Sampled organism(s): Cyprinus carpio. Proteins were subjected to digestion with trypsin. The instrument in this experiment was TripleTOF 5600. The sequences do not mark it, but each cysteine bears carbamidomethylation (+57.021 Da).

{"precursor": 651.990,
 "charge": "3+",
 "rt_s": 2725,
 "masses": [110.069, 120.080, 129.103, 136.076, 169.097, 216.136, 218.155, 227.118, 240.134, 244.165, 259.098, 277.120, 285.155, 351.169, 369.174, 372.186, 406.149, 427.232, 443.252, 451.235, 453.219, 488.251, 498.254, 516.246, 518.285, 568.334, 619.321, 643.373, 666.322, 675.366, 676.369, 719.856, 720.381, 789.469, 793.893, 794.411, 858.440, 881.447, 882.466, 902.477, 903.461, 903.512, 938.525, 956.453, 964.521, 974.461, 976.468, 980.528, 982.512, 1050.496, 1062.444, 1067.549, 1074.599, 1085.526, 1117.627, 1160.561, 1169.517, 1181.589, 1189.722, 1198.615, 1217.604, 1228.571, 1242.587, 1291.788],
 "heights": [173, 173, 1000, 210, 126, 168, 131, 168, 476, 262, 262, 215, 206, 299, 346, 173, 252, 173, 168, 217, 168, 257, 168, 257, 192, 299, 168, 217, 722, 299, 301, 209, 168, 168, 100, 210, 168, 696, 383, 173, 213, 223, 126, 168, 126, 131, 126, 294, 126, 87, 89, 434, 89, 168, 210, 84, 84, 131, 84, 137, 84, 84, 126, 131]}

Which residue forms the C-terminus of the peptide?
R (arginine).

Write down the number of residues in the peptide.
Its length is 16 residues.

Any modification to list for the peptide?
Yes, the following: cyclisation to pyroglutamate on the N-terminus.

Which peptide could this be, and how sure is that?
[Gln->pyro-Glu]-QKEFEELSVSKSQFER [0.99]

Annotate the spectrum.
imm. F (120.080) | b2 (240.134) | b3-H2O (351.169) | b3 (369.174) | y3 (451.235) | a4 (488.251) | b4 (516.246) | y5 (666.322) | y12(2+) (719.856) | y6 (794.411) | y7 (881.447) | b8-H2O (956.453) | b8 (974.461) | y8 (980.528) | y9 (1067.549) | b10 (1160.561)

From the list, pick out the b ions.
b2, b3, b4, b8 and b10.